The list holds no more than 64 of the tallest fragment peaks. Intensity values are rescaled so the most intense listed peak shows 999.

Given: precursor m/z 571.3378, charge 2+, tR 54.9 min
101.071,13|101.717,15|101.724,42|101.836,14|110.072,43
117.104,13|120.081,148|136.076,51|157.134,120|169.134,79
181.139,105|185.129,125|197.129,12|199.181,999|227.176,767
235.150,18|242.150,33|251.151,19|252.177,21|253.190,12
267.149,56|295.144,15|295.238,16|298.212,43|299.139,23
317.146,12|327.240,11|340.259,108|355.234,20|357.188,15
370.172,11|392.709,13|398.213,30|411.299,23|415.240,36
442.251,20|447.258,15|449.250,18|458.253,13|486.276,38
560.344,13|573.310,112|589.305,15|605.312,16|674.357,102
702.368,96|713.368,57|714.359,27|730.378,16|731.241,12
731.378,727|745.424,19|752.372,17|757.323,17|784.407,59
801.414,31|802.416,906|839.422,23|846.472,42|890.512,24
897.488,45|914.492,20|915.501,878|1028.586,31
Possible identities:
1. LIIAGTSAYAR[Label:13C(6)] (99%)
Modifications: a heavy SILAC label on R11
Mass error: +1.1 ppm
Share of listed intensity explained: 85%
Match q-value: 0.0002
Protein's organism: Homo sapiens
Stretches of unproven order: none
Peak identities:
* 136.076 = immonium Y
* 157.134 = IA-CO internal
* 181.139 = y1
* 185.129 = IA internal
* 199.181 = a2
* 227.176 = b2
* 235.150 = y2-NH3
* 242.150 = IAG internal
* 252.177 = y2
* 298.212 = IIA internal
* 317.146 = AGTS internal
* 340.259 = b3
* 355.234 = IIAG internal
* 357.188 = y7-H2O(2+)
* 392.709 = y8-H2O(2+)
* 398.213 = y3-NH3
* 411.299 = b4
* 415.240 = y3
* 449.250 = y9-H2O(2+)
* 458.253 = y9(2+)
* 486.276 = y4
* 573.310 = y5
* 674.357 = y6
* 713.368 = y7-H2O
* 731.378 = y7
* 784.407 = y8-H2O
* 802.416 = y8
* 897.488 = y9-H2O
* 915.501 = y9
* 1028.586 = y10

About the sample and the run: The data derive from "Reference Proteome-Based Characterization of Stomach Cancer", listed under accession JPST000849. The sample comes from Homo sapiens. The proteins were cleaved with trypsin. These are HCD spectra acquired on Q Exactive.